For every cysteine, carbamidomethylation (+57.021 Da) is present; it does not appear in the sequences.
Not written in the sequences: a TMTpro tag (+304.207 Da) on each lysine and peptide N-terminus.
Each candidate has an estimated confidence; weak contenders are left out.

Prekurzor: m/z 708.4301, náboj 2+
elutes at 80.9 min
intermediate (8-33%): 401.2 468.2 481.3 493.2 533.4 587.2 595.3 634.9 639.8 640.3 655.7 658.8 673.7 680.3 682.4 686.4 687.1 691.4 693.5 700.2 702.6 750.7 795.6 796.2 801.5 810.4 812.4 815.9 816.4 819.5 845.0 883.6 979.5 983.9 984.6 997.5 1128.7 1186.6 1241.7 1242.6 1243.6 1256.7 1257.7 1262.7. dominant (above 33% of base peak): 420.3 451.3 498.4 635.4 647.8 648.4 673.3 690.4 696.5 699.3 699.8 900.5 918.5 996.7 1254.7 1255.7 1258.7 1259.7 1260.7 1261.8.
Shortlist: {"DLANTVPLLR": "99%"}
Mods: only the fixed ones; Theoretical neutral mass: 1414.8469 Da; Error: -0.9 ppm; Intensity explained: 30%; Bonds covered: 8 of 9; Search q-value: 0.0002; Protein match: Uncharacterized protein (KY5_5092c, A0A291QE77); Protein's organism: Streptomyces formicae; Order taken from the database: N4-T5
Assignments: 401.2 -> y3 +LLR, 498.4 -> y4 +P, 812.4 -> y7 +NTV, 883.6 -> y8 +A, 996.7 -> y9 +L, 420.3 -> b1 +D, 533.4 -> b2 +L, 819.5 -> b5 +ANT, 918.5 -> b6 +V, 1128.7 -> b8 +PL, 1241.7 -> b9 +L, 801.5 -> b5-H2O, 690.4 -> a4, 699.3 -> precursor-H2O^2, 1242.6 -> b9+i

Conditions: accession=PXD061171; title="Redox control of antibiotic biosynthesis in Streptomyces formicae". Sample source (organism): Streptomyces formicae. Conditions of this sample: material: whole-cell biomass; medium: SFM agar; time: 5 days growth. The protein sample was treated with trypsin for digestion. Instrument: Orbitrap Eclipse; fragmentation: CID. Fragment m/z values are accurate only to about 0.5.